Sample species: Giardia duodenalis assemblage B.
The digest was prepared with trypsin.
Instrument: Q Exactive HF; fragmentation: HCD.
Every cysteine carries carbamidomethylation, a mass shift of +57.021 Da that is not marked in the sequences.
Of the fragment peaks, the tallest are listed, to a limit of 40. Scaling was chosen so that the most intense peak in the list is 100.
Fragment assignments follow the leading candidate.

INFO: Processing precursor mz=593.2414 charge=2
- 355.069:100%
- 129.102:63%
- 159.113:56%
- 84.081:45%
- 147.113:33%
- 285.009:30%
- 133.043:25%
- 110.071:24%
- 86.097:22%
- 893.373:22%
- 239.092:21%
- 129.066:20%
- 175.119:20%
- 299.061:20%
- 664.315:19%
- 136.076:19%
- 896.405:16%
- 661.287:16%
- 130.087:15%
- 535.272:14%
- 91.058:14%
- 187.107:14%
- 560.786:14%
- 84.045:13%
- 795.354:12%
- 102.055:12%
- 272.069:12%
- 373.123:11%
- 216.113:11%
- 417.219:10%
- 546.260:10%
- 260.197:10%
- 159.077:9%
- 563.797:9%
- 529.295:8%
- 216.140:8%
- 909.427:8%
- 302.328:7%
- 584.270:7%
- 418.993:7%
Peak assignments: 147.113 -> y(1) +K, 535.272 -> y(5), 664.315 -> y(6) +E, 795.354 -> y(7) +M, 896.405 -> y(8) +T, 129.102 -> y(1)-H2O, 130.087 -> y(1)-NH3, 272.069 -> b(2)-H2O, 102.055 -> a(1), 84.045 -> immonium E-H2O, 84.081 -> immonium K-NH3, 133.043 -> immonium C(cam)
Best match: ECTMESDSVK
Posterior probability: 0.99
Other candidates: none close
Modified residues: only the fixed ones; Intensity explained: 35%; Neutral mass: 1184.468 Da; Order taken from the database: E1-C2, S6-V9